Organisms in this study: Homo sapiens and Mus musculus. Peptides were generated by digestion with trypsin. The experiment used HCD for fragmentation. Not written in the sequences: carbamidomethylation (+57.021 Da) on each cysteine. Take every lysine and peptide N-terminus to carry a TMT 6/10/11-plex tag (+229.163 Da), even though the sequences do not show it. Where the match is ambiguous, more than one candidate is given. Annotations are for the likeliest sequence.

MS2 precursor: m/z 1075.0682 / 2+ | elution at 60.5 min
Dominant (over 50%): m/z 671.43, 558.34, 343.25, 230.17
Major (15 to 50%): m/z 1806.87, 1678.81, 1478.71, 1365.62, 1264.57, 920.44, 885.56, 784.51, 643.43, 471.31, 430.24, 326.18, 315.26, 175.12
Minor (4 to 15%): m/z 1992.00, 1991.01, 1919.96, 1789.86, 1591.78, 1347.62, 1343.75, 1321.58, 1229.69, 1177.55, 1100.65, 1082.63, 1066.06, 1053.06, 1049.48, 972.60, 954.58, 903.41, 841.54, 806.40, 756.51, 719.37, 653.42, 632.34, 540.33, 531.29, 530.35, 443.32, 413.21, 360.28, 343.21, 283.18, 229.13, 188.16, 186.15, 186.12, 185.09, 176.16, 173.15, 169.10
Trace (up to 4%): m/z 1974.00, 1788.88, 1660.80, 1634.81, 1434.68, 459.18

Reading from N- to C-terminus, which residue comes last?
That is arginine (R).

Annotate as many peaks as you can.
mz,ion
175.12,y1 +R
343.21,y3 +PA
430.24,y4 +S
531.29,y5 +T
632.34,y6 +T
719.37,y7 +S
806.40,y8 +S
920.44,y9 +N
1049.48,y10 +E
1177.55,y11 +Q
1264.57,y12 +S
1365.62,y13 +T
1478.71,y14 +L
1591.78,y15 +L
1678.81,y16 +S
1806.87,y17 +Q
343.25,b1 +L
471.31,b2 +Q
558.34,b3 +S
671.43,b4 +L
784.51,b5 +L
885.56,b6 +T
972.60,b7 +S
1100.65,b8 +Q
1229.69,b9 +E
229.13,y2-NH3
326.18,y3-NH3
413.21,y4-NH3
903.41,y9-NH3
1660.80,y16-H2O
1788.88,y17-H2O
1789.86,y17-NH3
540.33,b3-H2O
653.42,b4-H2O
954.58,b7-H2O
1082.63,b8-H2O
315.26,a1
443.32,a2
530.35,a3
643.43,a4
1066.06,parent-H2O++
169.10,internal-PA
185.09,internal-SP
459.18,internal-SQEN
230.17,cleaved tag

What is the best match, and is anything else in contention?
1) LQSLLTSQENSSTTSPAR: very strong, 99%

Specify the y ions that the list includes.
y1, y3, y4, y5, y6, y7, y8, y9, y10, y11, y12, y13, y14, y15, y16 and y17.

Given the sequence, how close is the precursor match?
Since the calculated m/z is 1075.0685, the error works out to -0.3 ppm.